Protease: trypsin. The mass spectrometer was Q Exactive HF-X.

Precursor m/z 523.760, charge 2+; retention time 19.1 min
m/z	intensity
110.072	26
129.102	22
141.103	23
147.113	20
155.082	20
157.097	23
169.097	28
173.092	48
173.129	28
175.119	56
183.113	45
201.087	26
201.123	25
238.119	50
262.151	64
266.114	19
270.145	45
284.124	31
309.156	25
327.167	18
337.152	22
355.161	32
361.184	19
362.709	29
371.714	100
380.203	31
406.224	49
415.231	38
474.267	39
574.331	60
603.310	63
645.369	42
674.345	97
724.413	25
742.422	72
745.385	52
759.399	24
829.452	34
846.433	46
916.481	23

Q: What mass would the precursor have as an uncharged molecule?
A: Applying (m/z − 1.00728) × 2 yields 1045.505 Da.

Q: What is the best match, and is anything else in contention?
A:
  EATAAELADR, confident

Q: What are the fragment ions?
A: 173.092 = a2; 175.119 = y1; 201.087 = b2; 284.124 = b3-H2O; 355.161 = b4-H2O; 361.184 = y3; 474.267 = y4; 603.310 = y5; 674.345 = y6; 745.385 = y7; 846.433 = y8

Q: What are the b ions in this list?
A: b2.

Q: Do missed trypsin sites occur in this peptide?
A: The peptide contains none.